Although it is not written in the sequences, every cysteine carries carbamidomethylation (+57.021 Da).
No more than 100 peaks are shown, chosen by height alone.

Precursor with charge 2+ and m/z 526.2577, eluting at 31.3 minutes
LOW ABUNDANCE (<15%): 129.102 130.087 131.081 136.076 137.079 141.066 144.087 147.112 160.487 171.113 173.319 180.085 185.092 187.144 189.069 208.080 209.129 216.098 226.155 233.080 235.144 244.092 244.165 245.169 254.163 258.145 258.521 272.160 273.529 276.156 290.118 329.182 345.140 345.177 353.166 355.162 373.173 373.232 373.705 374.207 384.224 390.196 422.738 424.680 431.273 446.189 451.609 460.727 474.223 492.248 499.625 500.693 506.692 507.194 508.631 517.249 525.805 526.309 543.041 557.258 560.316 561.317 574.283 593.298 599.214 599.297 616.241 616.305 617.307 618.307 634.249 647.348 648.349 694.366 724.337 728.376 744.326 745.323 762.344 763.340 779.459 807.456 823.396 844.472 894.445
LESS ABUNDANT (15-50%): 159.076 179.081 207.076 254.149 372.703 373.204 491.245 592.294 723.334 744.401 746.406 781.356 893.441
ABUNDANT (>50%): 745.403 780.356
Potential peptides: {"GTLGMTTNEK": "confident, 99%"}
Mods: none; Error: -0.7 ppm; Intensity explained: 46%; Neutral mass: 1050.501 Da; Termini: one end was not made by the enzyme; Order not fixed by the main ion series: G1-T2
What each peak is:
| m/z | ion |
|---|---|
| 129.10 | y1-H2O |
| 130.09 | y1-NH3 |
| 131.08 | a2 |
| 141.07 | b2-H2O |
| 147.11 | y1 |
| 159.08 | b2 |
| 171.11 | int LG |
| 189.07 | int GM |
| 216.10 | int TN |
| 244.09 | int NE |
| 244.17 | a3 |
| 245.17 | a3 iso1 |
| 254.15 | b3-H2O |
| 258.15 | y2-H2O |
| 272.16 | b3 |
| 276.16 | y2 |
| 290.12 | int GMT |
| 329.18 | b4 |
| 345.14 | int TNE |
| 353.17 | y6-H2O^2 |
| 373.17 | y3-NH3 |
| 390.20 | y3 |
| 446.19 | int TTNE |
| 474.22 | y4-NH3 |
| 491.25 | y4 |
| 492.25 | y4 iso1 |
| 517.25 | precursor-H2O^2 |
| 574.28 | y5-H2O |
| 592.29 | y5 |
| 593.30 | y5 iso1 |
| 723.33 | y6 |
| 724.34 | y6 iso1 |
| 762.34 | y7-H2O |
| 780.36 | y7 |
| 781.36 | y7 iso1 |
| 893.44 | y8 |
| 894.45 | y8 iso1 |

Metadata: The digest was prepared with trypsin. Fragmentation by HCD; spectra measured on Orbitrap Exploris 480.